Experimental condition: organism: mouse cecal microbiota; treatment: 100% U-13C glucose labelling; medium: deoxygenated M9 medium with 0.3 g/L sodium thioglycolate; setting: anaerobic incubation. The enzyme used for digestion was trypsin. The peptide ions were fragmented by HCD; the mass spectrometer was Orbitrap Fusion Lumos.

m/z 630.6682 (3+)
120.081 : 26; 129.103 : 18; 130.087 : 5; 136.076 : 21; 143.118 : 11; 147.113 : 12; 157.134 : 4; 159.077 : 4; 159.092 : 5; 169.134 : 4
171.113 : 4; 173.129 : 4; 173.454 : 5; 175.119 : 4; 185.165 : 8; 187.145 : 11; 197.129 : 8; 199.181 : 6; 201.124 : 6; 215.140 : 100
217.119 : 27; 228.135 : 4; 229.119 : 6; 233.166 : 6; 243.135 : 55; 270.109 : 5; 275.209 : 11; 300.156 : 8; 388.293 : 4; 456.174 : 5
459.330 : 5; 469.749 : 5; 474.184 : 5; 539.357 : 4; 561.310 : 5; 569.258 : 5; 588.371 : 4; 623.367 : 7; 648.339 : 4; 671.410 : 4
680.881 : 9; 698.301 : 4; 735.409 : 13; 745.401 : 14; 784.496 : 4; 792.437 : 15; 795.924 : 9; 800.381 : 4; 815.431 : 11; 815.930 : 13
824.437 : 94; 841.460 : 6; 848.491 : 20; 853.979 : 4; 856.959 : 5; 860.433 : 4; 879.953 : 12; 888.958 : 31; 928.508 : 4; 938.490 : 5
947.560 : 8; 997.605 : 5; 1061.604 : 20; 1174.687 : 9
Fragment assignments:
129.10 y(1)-H2O
130.09 y(1)-NH3
147.11 y(1)
159.08 int. GT
215.14 a(2)
228.14 int. LN
243.14 b(2)
275.21 y(2)
300.16 b(3)
388.29 y(3)
459.33 y(4)
588.37 y(5)
623.37 y(11)++
671.41 y(6)-CH4SO
680.88 y(12)++
698.30 b(7)-H2O
735.41 y(6)
745.40 y(13)++
784.50 y(7)-CH4SO
792.44 y(15)-CH4SO++
795.92 y(14)++
815.43 y(15)-H2O++
815.93 y(15)-NH3++
824.44 y(15)++
848.49 y(7)
856.96 y(16)-CH4SO++
879.95 y(16)-H2O++
888.96 y(16)++
947.56 y(8)
997.61 y(9)-CH4SO
1061.60 y(9)
1174.69 y(10)
Rank 1: LEGTEDALNVIM[Oxidation]EAIKK
Conf.: confident
Formula: C81H140N20O29S | Calculated monoisotopic mass: 1888.9816 Da | Error: +0.6 ppm | Residues the ladder does not order: none